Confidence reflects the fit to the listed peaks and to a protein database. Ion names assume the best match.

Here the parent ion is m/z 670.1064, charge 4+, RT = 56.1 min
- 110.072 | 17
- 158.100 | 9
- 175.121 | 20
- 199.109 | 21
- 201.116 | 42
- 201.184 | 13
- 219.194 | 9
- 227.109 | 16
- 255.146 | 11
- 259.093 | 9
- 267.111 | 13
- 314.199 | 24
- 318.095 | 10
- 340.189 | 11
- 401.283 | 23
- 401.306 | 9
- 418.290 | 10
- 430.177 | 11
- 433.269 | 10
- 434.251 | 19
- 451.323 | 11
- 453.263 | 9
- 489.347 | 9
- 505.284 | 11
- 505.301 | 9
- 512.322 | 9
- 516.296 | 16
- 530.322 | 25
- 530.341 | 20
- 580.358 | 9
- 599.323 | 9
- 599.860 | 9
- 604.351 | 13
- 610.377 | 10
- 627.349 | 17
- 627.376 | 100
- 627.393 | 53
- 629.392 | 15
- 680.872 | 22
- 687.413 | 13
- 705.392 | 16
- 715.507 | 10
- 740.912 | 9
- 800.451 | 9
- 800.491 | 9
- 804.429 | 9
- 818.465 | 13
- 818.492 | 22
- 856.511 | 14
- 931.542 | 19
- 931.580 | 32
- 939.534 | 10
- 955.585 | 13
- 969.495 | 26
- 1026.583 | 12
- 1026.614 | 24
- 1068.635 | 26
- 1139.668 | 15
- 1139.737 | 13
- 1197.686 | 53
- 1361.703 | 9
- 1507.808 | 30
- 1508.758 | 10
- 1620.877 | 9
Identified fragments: y1 at 175.121, y3 at 401.283, y4 at 530.322, y5 at 627.376, y5(2+) at 314.199, b1 at 434.251, b2 at 505.284, b3 at 604.351, b5 at 818.492, b6 at 931.580, b7 at 1068.635, b8 at 1197.686, b9(2+) at 680.872, b10 at 1507.808, b11 at 1620.877, b14(2+) at 969.495, y4-18 at 512.322, b5-18 at 800.491, int. SDD at 318.095, int. IPE at 340.189, imm H at 110.072
Candidates, best first:
1. [+304.2054]-EAVTIIHEYFLSDDIPELIR (very high)
PTMs: an iTRAQ 8-plex tag on the N-terminus; Elemental formula: C116[13C]7H193N28[15N]O37; Calculated mass: 2676.4317 Da; Bonds covered: 15 of 19; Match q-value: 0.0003; Neutral mass: 2676.396 Da; Residues whose order the peaks leave open: T4-I5, S12-D14

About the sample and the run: Organism(s): Arachis hypogaea. Sample conditions: run type: fraction series; material: shell; extract: high-pH reversed-phase peptide fraction; itraq channels: mixed treatment conditions. Cleavage enzyme: trypsin. Note that the instrument was TripleTOF 5600.